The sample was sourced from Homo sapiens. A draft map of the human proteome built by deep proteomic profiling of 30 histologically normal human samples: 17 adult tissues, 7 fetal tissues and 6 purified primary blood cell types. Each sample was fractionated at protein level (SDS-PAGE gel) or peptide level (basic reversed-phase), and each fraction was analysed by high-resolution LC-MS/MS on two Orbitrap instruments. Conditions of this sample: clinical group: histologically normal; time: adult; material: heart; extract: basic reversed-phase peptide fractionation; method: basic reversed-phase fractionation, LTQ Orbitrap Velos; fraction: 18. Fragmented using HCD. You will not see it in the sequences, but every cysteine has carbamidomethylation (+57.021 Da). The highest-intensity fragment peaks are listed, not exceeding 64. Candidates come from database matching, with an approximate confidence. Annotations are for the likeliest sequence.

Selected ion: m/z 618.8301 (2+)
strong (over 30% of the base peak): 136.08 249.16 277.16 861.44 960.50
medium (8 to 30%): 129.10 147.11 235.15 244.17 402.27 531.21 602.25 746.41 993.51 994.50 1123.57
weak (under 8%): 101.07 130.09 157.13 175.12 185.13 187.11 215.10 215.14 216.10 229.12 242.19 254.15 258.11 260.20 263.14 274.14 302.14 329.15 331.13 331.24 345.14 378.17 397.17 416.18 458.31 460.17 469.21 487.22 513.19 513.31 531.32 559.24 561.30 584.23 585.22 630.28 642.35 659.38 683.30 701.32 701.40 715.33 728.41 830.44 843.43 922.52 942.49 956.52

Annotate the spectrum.
y1 +K	147.11
y2 +L	260.20
y3 +A	331.24
y4 +A	402.27
y5 +E	531.32
y6 +Q	659.38
y7 +S	746.41
y8 +D	861.44
y9 +V	960.50
y10 +Y	1123.57
b2 +LY	277.16
y1-H2O	129.10
y1-NH3	130.09
y2-H2O	242.19
y5-H2O	513.31
y6-NH3	642.35
y8-H2O	843.43
y9-H2O	942.49
a2	249.16
int(AL-CO)	157.13
int(AL)	185.13
int(VD-CO)	187.11
int(VD)	215.10
int(SQ)	216.10
int(YV-CO)	235.15
int(QE)	258.11
int(YV)	263.14
int(VDS)	302.14
int(QEA)	329.15
int(DSQ)	331.13
int(SQE)	345.14
int(YVD)	378.17
int(SQEA)	416.18
int(DSQE)	460.17
Imm-Q	101.07
Imm-Y	136.08

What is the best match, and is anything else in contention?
{"LYVDSQEAALK": 0.99}

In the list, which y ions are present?
y1, y2, y3, y4, y5, y6, y7, y8, y9 and y10.

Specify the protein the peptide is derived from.
Ketimine reductase mu-crystallin (CRYM, Q14894), residues 246 to 256.

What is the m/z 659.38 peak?
m/z 659.38 corresponds to y6, i.e. the last 6 residues (QEAALK), charge 1+.